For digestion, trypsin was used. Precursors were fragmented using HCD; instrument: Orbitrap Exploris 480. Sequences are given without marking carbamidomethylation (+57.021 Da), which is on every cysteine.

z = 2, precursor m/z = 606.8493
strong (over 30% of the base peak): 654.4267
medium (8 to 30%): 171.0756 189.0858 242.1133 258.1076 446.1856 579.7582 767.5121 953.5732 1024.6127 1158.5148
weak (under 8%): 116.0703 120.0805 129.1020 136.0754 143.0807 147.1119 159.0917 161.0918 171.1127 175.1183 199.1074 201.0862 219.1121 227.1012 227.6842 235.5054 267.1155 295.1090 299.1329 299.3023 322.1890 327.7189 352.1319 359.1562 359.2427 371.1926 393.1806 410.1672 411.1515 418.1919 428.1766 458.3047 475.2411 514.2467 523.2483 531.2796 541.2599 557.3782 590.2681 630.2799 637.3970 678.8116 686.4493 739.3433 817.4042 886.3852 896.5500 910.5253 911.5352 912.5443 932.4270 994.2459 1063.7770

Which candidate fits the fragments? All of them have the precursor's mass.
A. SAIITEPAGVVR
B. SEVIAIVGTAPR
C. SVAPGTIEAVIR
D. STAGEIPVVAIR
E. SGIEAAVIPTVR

Option D. The matched b and y ions number 1 for A, 1 for B, 2 for C, 12 for D and 1 for E.

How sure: 99%
Fragment ions:
175.12: y1+
359.24: y3+
458.30: y4+
557.38: y5+
654.43: y6+
327.72: y6++
767.51: y7+
896.55: y8+
953.57: y9+
1024.61: y10+
189.09: b2+
446.19: b5+
637.40: y6-NH3+
171.08: b2-H2O+
242.11: b3-H2O+
299.13: b4-H2O+
428.18: b5-H2O+
541.26: b6-H2O+
161.09: a2+
418.19: a5+
171.11: internal-VA
258.11: internal-AGE
359.16: internal-TAGE
371.19: internal-AGEI